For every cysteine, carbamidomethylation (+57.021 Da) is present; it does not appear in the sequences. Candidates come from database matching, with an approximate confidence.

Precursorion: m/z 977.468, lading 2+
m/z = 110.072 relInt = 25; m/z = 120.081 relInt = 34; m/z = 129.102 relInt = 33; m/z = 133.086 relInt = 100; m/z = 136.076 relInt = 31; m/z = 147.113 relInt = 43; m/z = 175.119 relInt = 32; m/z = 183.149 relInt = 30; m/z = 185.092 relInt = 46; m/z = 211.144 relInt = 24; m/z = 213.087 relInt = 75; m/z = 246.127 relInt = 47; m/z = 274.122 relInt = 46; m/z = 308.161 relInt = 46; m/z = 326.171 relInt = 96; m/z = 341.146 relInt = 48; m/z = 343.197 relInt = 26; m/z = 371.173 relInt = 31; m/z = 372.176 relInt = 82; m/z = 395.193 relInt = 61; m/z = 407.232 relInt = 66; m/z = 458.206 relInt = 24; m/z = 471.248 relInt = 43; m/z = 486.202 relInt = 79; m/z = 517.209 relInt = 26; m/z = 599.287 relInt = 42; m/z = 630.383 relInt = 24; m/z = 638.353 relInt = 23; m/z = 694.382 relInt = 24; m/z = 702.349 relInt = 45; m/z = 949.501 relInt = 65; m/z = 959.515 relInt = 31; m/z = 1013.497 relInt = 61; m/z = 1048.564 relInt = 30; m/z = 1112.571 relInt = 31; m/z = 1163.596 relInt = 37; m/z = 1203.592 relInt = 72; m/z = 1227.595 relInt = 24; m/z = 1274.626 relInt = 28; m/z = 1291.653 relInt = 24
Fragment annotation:
mz,ion
120.081,imm(F)
129.102,y1-H2O
147.113,y1
185.092,a2
213.087,b2
308.161,b3-H2O
326.171,b3
371.173,int PLC
407.232,y3
458.206,a4
486.202,b4
517.209,int CLQD
599.287,b5
630.383,y6-CH4SO
694.382,y6
949.501,y9-CH4SO
1013.497,y9
1048.564,y10-CH4SO
1112.571,y10
1163.596,y11-CH4SO
1227.595,y11
1291.653,y12-CH4SO
Proposed peptide: DPLCLQDVGFDSTVM(ox)IK (prob. 99%)
Chemical formula: C84H136N20O29S2
Calculated mass: 1952.9224 Da
Cleavages seen: 10 of 16
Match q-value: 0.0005
Precursor neutral mass: 1952.921 Da
Order not shown by the fragments: D1-P2, G9-D11, S12-V14, M15-I16

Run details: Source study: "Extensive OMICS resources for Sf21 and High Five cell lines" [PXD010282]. The study's record names Spodoptera frugiperda and Trichoplusia ni. The sample: strain: Sf21; material: cells; extract: tryptic peptides, high pH reversed-phase prefractionated; method: MaxQuant Andromeda peak list, HCD FTMS. The protein sample was treated with trypsin for digestion. Where isotope peaks gave a fragment's charge, it was converted to its singly charged m/z.